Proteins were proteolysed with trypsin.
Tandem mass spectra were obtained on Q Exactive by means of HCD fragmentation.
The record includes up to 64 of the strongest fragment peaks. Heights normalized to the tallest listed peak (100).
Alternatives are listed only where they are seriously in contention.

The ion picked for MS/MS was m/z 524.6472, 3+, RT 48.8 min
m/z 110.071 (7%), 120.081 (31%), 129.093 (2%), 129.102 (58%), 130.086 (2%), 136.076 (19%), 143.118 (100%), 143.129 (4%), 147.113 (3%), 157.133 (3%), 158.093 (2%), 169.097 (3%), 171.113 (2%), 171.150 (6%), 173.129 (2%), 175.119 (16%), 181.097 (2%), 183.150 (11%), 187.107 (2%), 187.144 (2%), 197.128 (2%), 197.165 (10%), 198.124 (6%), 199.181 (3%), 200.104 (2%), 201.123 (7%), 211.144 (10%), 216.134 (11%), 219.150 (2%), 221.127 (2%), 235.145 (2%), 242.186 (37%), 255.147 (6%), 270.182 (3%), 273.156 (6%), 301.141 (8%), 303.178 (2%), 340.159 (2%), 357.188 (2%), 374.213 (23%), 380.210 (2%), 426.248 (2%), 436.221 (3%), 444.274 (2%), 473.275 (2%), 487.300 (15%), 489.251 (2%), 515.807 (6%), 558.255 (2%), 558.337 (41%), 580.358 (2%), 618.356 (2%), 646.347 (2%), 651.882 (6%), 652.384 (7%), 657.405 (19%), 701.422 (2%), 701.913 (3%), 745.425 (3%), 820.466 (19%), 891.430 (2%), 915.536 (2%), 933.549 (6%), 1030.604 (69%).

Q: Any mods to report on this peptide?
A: The answer is yes: carbamidomethylation on the N-terminus.

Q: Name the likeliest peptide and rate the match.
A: (+57.02)-IVGSKPLYVALAQR
Probability: 90%

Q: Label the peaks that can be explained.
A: 143.118 -> a1; 1030.604 -> y9; 558.337 -> y5; 242.186 -> a2; 374.213 -> y3; 136.076 -> immonium Y; 657.405 -> y6; 820.466 -> y7; 175.119 -> y1; 487.300 -> y4; 183.150 -> int PL-CO; 216.134 -> int SK; 211.144 -> int PL; 652.384 -> y12++ isotope; 933.549 -> y8; 273.156 -> int GSK; 515.807 -> y9++; 651.882 -> y12++; 255.147 -> int GSK-H2O; 198.124 -> int SK-H2O; 270.182 -> b2; 357.188 -> y3-NH3; 701.422 -> y13++; 915.536 -> b8; 200.104 -> int AQ; 303.178 -> y2; 158.093 -> y1-NH3; 473.275 -> int PLYV; 171.113 -> b1

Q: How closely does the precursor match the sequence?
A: +0.2 ppm, based on a calculated m/z of 524.6471.